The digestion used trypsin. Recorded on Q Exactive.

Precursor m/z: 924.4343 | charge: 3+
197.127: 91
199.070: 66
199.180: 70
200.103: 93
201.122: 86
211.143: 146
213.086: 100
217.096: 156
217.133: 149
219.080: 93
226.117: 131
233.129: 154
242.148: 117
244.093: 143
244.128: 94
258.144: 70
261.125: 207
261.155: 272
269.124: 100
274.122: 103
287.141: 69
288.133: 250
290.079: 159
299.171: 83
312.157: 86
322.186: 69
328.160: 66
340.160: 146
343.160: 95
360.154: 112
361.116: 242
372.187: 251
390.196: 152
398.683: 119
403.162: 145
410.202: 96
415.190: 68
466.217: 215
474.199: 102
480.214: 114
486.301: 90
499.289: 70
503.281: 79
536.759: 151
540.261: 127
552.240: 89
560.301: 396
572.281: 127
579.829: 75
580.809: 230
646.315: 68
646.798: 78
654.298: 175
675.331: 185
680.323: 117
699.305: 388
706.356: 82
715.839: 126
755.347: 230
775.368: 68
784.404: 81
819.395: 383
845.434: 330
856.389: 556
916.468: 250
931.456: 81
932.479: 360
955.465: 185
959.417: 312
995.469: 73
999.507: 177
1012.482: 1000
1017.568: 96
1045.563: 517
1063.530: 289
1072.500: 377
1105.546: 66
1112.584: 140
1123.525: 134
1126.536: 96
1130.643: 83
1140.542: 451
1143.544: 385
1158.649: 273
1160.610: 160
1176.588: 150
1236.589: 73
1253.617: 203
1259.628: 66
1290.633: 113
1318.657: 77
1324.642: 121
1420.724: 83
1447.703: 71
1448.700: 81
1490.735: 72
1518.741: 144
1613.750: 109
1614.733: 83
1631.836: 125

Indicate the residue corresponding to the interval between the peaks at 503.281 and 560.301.
Observed 57.020, residue mass 57.021, matched to glycine (G).

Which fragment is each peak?
- 261.155: y2 +NK
- 390.196: y3 +E
- 503.281: y4 +I
- 560.301: y5 +G
- 675.331: y6 +D
- 845.434: y8 +GL
- 916.468: y9 +A
- 1176.588: y11 +LM(ox)
- 360.154: b3 +FPD
- 699.305: b7
- 959.417: b9 +PY
- 1072.500: b10 +L
- 1143.544: b11 +A
- 244.128: y2-NH3
- 372.187: y3-H2O
- 999.507: y10-CH4SO
- 1112.584: y11-CH4SO
- 1259.628: y12-CH4SO
- 217.133: a2
- 226.117: int. PGA
- 242.148: int. AGL
- 340.160: int. PGAN
- 343.160: int. GLDG
- 552.240: int. PDPGAN

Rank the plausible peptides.
FPDPGANPYLAFSAM(ox)LM(ox)AGLDGIENK, very strong